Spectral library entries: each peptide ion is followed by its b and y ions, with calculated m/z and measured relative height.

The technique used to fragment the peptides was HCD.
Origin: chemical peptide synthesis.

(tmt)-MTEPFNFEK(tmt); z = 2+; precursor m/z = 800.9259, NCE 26
361.2107 38 b1
376.2757 34 y1
462.2584 17 b2
505.3183 13 y2
505.7791 10 y6(2+)
591.3010 91 b3
652.3867 11 y3
688.3537 3 b4
766.4297 11 y4
835.4221 8 b5
913.4981 3 y5
949.4651 11 b6
1010.5508 100 y6
1096.5334 8 b7
1139.5934 13 y7
1225.5760 22 b8
1240.6411 35 y8

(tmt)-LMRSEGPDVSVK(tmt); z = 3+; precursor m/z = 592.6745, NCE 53
315.7016 21 b3(2+)
343.2543 100 b1
359.2176 4 b4(2+)
376.2757 86 y1
423.7389 13 b5(2+)
452.2496 6 b6(2+)
474.2948 45 b2
475.3441 21 y2
500.7760 4 b7(2+)
558.2895 36 b8(2+)
562.3762 29 y3
630.3959 4 b3
776.4716 2 y5
846.4705 5 b5
903.4919 2 b6
1115.5717 8 b8

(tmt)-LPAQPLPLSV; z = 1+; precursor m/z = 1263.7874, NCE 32
205.1183 2 y2
318.2024 1 y3
343.2543 64 b1
415.2551 37 y4
440.3070 6 b2
511.3441 26 b3
625.3920 20 y6
639.4027 100 b4
736.4555 12 b5
753.4505 2 y7
849.5396 50 b6
921.5404 14 y9
946.5923 1 b7
1059.6764 6 b8
1146.7084 4 b9

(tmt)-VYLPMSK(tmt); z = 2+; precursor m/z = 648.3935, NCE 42
329.2386 100 b1
346.2041 1 y4(2+)
376.2757 23 y1
463.3078 34 y2
492.3019 93 b2
594.3483 11 y3
605.3860 29 b3
691.4010 78 y4
702.4388 2 b4
804.4851 10 y5
833.4792 1 b5
967.5484 5 y6

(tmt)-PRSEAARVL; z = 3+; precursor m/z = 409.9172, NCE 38
132.1019 32 y1
231.1703 20 y2
242.1657 51 b2(2+)
265.1765 1 y5(2+)
285.6817 9 b3(2+)
350.2030 51 b4(2+)
385.7216 52 b5(2+)
387.2714 13 y3
421.2401 61 b6(2+)
451.2643 4 y8(2+)
458.3085 62 y4
483.3241 1 b2
499.2906 2 b7(2+)
529.3456 100 y5
570.3561 2 b3
658.3882 24 y6
699.3987 5 b4
745.4203 34 y7
770.4358 7 b5
841.4730 9 b6

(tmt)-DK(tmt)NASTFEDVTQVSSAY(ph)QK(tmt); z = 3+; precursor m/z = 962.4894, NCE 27
345.1971 6 b1
376.2757 16 y1
453.2202 7 y5(2+)
496.7362 4 y6(2+)
504.3343 12 y2
546.2704 7 y7(2+)
611.8452 4 b7(2+)
676.3665 10 b8(2+)
733.8800 48 b9(2+)
747.3640 20 y3
783.4142 48 b10(2+)
818.4011 17 y4
833.9380 36 b11(2+)
897.9673 83 b12(2+)
905.4331 31 y5
947.5015 100 b13(2+)
991.0176 37 b14(2+)
992.4651 80 y6
1070.0521 10 b16(2+)
1091.5336 23 y7
1191.5670 6 b17(2+)
1255.5963 5 b18(2+)
1320.6398 11 y9
1565.8212 6 b10

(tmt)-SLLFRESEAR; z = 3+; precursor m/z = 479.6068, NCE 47
175.1190 85 y1
246.1561 92 y2
317.2022 92 b1
374.1908 2 y6(2+)
375.1987 6 y3
423.7736 5 b5(2+)
430.2863 100 b2
447.7250 1 y7(2+)
462.2307 23 y4
488.2949 4 b6(2+)
531.8109 3 b7(2+)
543.3704 41 b3
591.2733 17 y5
596.3322 2 b8(2+)
690.4388 6 b4
1007.5269 5 y8

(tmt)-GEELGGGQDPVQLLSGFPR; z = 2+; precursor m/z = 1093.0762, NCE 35
175.1190 2 y1
272.1717 7 y2
287.1917 5 b1
416.2343 13 b2
419.2401 1 y3
476.2616 4 y4
545.2769 26 b3
563.2936 7 y5
658.3609 13 b4
676.3777 5 y6
715.3824 8 b5
772.4039 6 b6
789.4617 5 y7
829.4253 5 b7
917.5203 4 y8
957.4839 9 b8
1072.5109 67 b9
1113.6415 100 y10
1169.5636 1 b10
1228.6685 3 y11
1268.6320 7 b11
1356.7271 2 y12
1396.6906 5 b12
1413.7485 3 y13
1470.7699 4 y14
1509.7747 3 b13
1527.7914 13 y15
1622.8588 2 b14
1640.8755 7 y16
1769.9181 3 y17
1898.9607 1 y18
1913.9806 1 b17

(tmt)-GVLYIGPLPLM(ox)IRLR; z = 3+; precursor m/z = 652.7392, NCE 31
175.1190 31 y1
279.1977 3 y4(2+)
287.1917 6 b1
288.2030 8 y2
386.2601 13 b2
457.7838 25 y7(2+)
499.3441 27 b3
562.8522 11 y9(2+)
591.3630 16 y10(2+)
647.9050 5 y11(2+)
662.4075 78 b4
704.4236 4 y5
729.4367 5 y12(2+)
775.4915 40 b5
785.9787 13 y13(2+)
817.5076 5 y6
832.5130 100 b6
835.0073 11 b13(2+)
835.5129 13 y14(2+)
891.5493 26 b14(2+)
914.5604 29 y7
1042.6498 27 b8
1124.6973 5 y9
1181.7188 4 y10

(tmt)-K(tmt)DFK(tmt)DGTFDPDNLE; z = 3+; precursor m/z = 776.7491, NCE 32
148.0604 10 y1
261.1445 15 y2
294.2177 2 b1(2+)
351.7312 21 b2(2+)
587.2672 10 y5
587.4281 4 b1
603.8943 4 b4(2+)
661.4078 63 b5(2+)
689.9185 4 b6(2+)
702.4550 10 b2
740.4424 6 b7(2+)
813.9766 10 b8(2+)
871.4901 100 b9(2+)
977.5299 23 b11(2+)
1034.5514 25 b12(2+)